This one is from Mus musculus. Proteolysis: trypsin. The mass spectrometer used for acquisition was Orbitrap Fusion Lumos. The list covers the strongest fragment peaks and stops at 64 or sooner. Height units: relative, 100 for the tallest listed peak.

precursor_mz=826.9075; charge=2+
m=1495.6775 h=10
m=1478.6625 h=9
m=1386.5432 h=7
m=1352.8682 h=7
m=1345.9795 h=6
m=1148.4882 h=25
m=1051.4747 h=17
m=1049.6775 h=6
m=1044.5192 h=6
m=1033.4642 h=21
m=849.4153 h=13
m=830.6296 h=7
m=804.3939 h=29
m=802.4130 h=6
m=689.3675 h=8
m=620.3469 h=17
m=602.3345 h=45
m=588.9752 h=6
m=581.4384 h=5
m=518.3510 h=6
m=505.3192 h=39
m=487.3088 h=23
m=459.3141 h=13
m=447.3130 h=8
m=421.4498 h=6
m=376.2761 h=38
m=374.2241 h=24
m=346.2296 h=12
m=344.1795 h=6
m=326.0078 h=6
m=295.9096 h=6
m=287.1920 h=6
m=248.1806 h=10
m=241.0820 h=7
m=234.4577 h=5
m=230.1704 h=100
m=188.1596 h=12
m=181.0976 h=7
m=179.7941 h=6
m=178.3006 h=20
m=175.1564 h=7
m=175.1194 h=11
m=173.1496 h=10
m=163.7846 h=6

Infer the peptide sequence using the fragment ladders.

In neutral form, the 2+ precursor at m/z 826.9075 has a mass of 1651.800 Da.

y series, read from the C-terminus, starting from water plus a proton (19.018):
y1 376.2761: +357.2583 = K(+229.16)
y2 505.3192: +129.0431 = E
y3 620.3469: +115.0277 = D
y5 849.4153: +229.0684 = a gap (could be D + N, in either order)
y7 1051.4747: +202.0594 = a gap (could be A + M, or D + S, in either order)
What is left from the last y ion to MH+: 601.33 = a gap consistent with W + W, after taking off the terminal +229.16

b series, N-terminal end first, starting from the mass of a proton (1.007):
b1 287.1920: +286.1847 = G with the terminal +229.16
b2 374.2241: +87.0321 = S
b3 487.3088: +113.0847 = L/I
b4 602.3345: +115.0257 = D
b5 689.3675: +87.0330 = S
b6 804.3939: +115.0264 = D
b8 1033.4642: +229.0703 = a gap (could be D + N, in either order)
b9 1148.4882: +115.0240 = D
MH+ less water exceeds the last b ion by 486.31, corresponding to a gap (could be E + K(+229.16), in either order)

These singly charged ions give only part of the sequence: [TMT6plex]-GSLDSD[229.0703]DEK[TMT6plex]. Mass does not tell L from I, so L stands for either.

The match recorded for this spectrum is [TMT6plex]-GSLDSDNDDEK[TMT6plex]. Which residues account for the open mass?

ND weighs 229.070, for the gap of 229.0703.
Its calculated mass is 1651.794 Da, and the precursor gives 1651.800.

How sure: 99%
Fragment annotation:
  230.1704 tag ion
  287.1920 b1
  346.2296 a2
  374.2241 b2
  376.2761 y1
  459.3141 a3
  487.3088 b3
  505.3192 y2
  602.3345 b4
  620.3469 y3
  689.3675 b5
  804.3939 b6
  849.4153 y5
  1033.4642 b8
  1051.4747 y7
  1148.4882 b9